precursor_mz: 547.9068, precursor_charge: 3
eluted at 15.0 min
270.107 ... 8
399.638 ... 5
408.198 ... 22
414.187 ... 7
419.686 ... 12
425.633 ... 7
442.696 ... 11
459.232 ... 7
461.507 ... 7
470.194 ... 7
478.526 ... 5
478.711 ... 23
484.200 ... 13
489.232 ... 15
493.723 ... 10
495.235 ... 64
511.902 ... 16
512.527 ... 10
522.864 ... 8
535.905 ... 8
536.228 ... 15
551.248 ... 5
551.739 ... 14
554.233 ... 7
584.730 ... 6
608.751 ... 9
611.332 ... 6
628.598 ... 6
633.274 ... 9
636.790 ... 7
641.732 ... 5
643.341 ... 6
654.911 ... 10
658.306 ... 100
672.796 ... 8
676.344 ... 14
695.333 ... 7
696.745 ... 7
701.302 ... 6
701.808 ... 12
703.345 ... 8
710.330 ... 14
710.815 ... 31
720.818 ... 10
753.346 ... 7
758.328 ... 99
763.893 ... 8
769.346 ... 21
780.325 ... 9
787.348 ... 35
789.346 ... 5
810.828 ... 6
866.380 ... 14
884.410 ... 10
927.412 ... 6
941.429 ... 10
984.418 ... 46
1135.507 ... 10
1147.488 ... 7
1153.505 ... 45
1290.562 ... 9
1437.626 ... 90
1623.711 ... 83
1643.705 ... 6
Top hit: GFFHPDGPEYSSSSK, confident, 99%
PTMs: none; Monoisotopic mass: 1640.7107 Da; Mass error: -7.4 ppm; Intensity explained: 58%; Bonds covered: 8 of 14; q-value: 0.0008; Peptide ends: one end was not made by the enzyme
Peaks accounted for: int PDG 270.107; y8++ 442.696; b4 489.232; y5 495.235; b11-H2O++ 608.751; y12-H2O++ 636.790; y6 658.306; b6 701.302; y13-NH3++ 710.815; b7 758.328; y7-H2O 769.346; y7 787.348; y8-H2O 866.380; y8 884.410; y9 941.429; b9 984.418; y11-H2O 1135.507; b10 1147.488; y11 1153.505; y12 1290.562; y13 1437.626

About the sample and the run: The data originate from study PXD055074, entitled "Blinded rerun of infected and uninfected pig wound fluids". Source species: Sus scrofa domesticus. The sample: material: wound fluid from dressing; time: 24 hours post infection (day 1); extract: endogenous peptides (30 kDa filtrate). Proteins were cut into peptides with trypsin. The instrument in this experiment was timsTOF HT.